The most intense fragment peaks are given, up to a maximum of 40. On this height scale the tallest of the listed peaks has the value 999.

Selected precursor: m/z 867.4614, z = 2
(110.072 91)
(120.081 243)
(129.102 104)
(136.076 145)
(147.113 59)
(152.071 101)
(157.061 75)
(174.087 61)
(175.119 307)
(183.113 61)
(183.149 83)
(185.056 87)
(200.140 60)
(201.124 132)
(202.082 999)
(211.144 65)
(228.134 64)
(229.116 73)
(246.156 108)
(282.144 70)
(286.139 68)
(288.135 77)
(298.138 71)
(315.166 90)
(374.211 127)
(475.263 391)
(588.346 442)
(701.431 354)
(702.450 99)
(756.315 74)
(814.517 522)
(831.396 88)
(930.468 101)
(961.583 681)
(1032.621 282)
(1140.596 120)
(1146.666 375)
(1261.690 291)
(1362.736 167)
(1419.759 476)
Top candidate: SNLGTDNAFLLLTQAR
Probability correct: 99%
Runners-up: none
Modifications: none
Error: -1.5 ppm
Intensity explained: 80%
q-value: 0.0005
Stretches of unproven order: S1-N2
Marked peaks:
* 120.08 = immonium F
* 174.09 = a2
* 175.12 = y1
* 185.06 = b2-17
* 200.14 = internal NL-28
* 202.08 = b2
* 228.13 = internal NL
* 246.16 = y2
* 298.14 = b3-17
* 315.17 = b3
* 374.21 = y3
* 475.26 = y4
* 588.35 = y5
* 701.43 = y6
* 756.32 = b8-17
* 814.52 = y7
* 961.58 = y8
* 1032.62 = y9
* 1146.67 = y10
* 1261.69 = y11
* 1362.74 = y12
* 1419.76 = y13

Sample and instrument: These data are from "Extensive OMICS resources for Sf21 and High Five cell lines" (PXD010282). The study's record names Spodoptera frugiperda and Trichoplusia ni. Sample conditions: strain: Sf21; material: cells; extract: tryptic peptides, high pH reversed-phase prefractionated; method: MaxQuant Andromeda peak list, HCD FTMS. Proteins were cut into peptides with trypsin. The peak lists were processed by MaxQuant, which moves fragments of known charge to their 1+ m/z.